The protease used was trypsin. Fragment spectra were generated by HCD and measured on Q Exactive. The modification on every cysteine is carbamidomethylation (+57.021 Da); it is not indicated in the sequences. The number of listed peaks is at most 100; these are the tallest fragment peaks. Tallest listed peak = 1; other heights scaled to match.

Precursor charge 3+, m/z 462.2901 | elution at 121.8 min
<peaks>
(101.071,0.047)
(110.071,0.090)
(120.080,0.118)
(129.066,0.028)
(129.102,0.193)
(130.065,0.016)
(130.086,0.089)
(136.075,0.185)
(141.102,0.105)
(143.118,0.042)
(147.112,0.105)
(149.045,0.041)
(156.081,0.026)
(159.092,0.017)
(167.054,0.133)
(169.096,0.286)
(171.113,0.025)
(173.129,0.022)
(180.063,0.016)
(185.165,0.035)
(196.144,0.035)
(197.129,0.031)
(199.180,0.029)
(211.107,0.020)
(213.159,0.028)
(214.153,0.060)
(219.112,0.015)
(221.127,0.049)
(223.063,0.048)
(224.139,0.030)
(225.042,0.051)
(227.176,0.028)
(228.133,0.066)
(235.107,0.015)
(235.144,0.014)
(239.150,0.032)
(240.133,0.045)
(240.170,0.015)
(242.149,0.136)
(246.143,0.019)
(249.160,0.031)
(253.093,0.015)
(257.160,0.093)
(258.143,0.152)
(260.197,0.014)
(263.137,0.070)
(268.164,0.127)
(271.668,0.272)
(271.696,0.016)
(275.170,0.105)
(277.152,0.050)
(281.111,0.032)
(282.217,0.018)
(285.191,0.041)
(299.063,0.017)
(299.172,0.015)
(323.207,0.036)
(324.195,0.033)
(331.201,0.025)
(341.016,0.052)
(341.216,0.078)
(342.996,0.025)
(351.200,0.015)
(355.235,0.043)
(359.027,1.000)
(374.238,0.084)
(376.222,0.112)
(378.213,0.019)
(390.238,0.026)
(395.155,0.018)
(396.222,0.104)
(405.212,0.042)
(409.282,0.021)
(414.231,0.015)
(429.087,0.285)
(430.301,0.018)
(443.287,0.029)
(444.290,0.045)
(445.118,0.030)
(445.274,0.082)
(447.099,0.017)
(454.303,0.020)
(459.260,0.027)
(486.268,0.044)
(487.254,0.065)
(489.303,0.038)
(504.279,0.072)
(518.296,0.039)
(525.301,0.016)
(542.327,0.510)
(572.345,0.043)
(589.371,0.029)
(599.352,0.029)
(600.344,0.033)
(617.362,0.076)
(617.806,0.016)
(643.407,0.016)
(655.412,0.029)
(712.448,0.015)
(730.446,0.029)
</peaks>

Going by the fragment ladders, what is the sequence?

Precursor (3+) at m/z 462.2901: neutral mass 1383.848 Da.

The y series goes from the C-terminus, and its starting value is water plus a proton (19.018):
y1 147.112: +128.094 = K
y2 275.170: +128.058 = Q
y3 374.238: +99.068 = V
y4 445.274: +71.036 = A
y5 542.327: +97.053 = P
y6 655.412: +113.085 = L/I
Remainder from the last y ion to MH+: 729.44 = a gap of unknown composition

With a proton (1.007) as the starting point, the b ladder from the N-terminus reads:
b2 242.149: +241.142 = a gap that fits L/I + Q (order open)
b3 341.216: +99.067 = V
b4 504.279: +163.063 = Y
b5 617.362: +113.083 = L/I
b6 730.446: +113.084 = L/I

These singly charged ions give only part of the sequence: (241.142 Da)VYLLLPAVQK. Mass does not tell L from I, so L stands for either.

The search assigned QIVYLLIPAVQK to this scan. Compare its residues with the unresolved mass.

QI weighs 241.143, for the gap of 241.142.
Total: 1383.849 Da calculated, 1383.848 Da from the precursor.

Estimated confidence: almost certain
Assignments: 101.071 -> a1 | 129.102 -> y1-H2O | 130.086 -> y1-NH3 | 136.075 -> imm Y | 147.112 -> y1 | 214.153 -> a2 | 224.139 -> b2-H2O | 242.149 -> b2 | 257.160 -> y2-H2O | 258.143 -> y2-NH3 | 268.164 -> internal PAV | 271.668 -> y5^2 | 275.170 -> y2 | 299.172 -> internal AVQ | 323.207 -> b3-H2O | 341.216 -> b3 | 374.238 -> y3 | 376.222 -> internal IVY | 390.238 -> internal YLL | 396.222 -> internal PAVQ | 445.274 -> y4 | 486.268 -> b4-H2O | 487.254 -> b4-NH3 | 489.303 -> internal IVYL | 504.279 -> b4 | 525.301 -> y5-NH3 | 542.327 -> y5 | 589.371 -> a5 | 599.352 -> b5-H2O | 617.362 -> b5 | 655.412 -> y6 | 730.446 -> b6